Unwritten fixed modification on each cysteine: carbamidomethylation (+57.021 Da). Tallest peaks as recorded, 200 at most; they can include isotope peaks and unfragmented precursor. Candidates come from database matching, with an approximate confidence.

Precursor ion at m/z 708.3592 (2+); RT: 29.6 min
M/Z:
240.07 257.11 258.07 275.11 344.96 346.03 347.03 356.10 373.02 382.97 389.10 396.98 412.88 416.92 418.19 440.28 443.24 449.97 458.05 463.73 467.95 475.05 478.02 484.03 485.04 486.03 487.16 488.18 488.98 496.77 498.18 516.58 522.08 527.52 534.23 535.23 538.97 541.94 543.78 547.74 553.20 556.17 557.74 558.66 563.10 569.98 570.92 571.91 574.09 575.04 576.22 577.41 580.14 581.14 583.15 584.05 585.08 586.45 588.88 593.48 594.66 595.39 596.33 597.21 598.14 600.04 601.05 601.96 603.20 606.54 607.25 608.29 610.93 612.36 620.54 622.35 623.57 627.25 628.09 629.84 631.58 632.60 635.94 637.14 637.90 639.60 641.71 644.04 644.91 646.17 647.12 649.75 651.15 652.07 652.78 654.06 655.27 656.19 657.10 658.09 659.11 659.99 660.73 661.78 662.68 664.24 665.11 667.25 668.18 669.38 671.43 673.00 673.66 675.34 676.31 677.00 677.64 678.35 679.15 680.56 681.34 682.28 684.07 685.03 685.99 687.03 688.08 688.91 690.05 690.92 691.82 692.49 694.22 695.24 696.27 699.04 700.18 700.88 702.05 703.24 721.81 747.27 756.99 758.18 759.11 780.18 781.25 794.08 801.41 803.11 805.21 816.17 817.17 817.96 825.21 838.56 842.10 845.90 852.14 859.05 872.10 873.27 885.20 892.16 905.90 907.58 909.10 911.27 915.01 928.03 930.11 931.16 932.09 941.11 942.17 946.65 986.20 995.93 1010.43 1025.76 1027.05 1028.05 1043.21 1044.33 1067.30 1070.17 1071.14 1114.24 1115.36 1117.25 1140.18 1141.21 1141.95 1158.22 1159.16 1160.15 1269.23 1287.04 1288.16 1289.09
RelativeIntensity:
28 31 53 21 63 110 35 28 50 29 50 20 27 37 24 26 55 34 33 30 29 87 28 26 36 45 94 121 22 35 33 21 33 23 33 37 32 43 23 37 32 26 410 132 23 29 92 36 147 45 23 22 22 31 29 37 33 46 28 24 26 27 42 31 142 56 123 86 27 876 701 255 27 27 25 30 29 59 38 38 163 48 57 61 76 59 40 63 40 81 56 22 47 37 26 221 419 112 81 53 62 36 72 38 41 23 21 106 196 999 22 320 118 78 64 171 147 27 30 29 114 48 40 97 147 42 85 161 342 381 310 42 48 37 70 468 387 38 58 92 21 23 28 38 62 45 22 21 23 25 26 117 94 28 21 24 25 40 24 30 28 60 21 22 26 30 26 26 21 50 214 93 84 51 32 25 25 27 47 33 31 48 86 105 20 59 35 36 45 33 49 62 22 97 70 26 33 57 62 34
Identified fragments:
346.03: y3 +GNR
475.05: y4 +E
574.09: y5 +V
703.24: y6 +E
816.17: y7 +I
258.07: b2 +KE
356.10: b3-NH3
699.04: precursor-H2O++
575.04: y5 13C
Interpretation: KEDINIEVEGNR
Confidence: near certain, 98%
Molecular formula: C58H98N18O23
Precursor error: -1.0 ppm
Matched intensity: 7%
Backbone bonds with an ion: 6 of 11
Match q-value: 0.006
Stretches of unproven order: K1-E2, D3-N5, G10-R12

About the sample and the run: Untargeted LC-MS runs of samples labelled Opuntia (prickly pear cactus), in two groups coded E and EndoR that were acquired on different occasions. The protease used was trypsin. The technique used to fragment the peptides was CID. Low-resolution MS/MS; allow 0.5 m/z on fragment masses.